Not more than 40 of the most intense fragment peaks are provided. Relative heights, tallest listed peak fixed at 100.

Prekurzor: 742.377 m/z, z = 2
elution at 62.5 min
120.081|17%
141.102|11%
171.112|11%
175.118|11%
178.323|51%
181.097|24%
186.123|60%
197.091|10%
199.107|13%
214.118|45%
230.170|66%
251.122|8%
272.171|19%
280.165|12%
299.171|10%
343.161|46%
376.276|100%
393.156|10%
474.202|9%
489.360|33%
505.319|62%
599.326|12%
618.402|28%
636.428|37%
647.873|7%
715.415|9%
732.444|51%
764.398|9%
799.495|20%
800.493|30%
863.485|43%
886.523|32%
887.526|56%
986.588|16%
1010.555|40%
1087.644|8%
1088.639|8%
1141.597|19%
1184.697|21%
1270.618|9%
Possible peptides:
* NVEMFMNIEK(+229.16) 0.99
Calculated mass: 1482.7414 Da
Intensity explained: 57%
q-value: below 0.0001
Taxon: Homo sapiens
Precursor neutral mass: 1482.739 Da
Assigned peaks: imm(F) = 120.081, a2 = 186.123, b2-NH3 = 197.091, b2 = 214.118, cleaved tag = 230.170, b3 = 343.161, y1 = 376.276, internal FMN = 393.156, b4 = 474.202, y2 = 505.319, y3 = 618.402, y4-NH3 = 715.415, y4 = 732.444, y5 = 863.485, y6 = 1010.555, y7 = 1141.597

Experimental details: The sample originates from Homo sapiens. Protease: trypsin. Instrument and fragmentation method: Orbitrap Fusion Lumos, HCD.